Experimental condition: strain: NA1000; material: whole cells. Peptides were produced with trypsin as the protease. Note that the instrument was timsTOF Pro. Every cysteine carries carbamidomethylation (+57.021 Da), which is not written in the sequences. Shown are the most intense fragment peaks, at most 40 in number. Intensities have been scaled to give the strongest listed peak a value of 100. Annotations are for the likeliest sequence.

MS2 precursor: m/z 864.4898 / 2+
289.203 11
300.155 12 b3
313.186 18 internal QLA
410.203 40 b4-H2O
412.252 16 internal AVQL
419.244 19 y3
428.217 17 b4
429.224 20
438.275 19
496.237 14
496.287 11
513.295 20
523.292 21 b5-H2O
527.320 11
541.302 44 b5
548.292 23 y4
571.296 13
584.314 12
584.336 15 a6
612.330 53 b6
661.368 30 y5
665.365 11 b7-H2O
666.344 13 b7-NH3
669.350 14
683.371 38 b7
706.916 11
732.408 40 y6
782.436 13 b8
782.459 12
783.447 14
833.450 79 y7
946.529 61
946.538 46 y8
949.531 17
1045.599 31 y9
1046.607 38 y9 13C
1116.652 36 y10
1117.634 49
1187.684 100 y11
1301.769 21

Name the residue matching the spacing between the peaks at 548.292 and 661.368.
The gap equals 113.076 and corresponds to leucine or isoleucine (L/I), which has a residue mass of 113.084.

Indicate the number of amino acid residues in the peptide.
Number of residues: 16.

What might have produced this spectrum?
EAVQLAAVLTALEMLR (99%)

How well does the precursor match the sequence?
The mass error is -0.1 ppm, as the calculated m/z is 864.4898.

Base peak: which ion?
m/z 1187.684 represents y11, namely the last 11 residues (AAVLTALEMLR), charge 1+.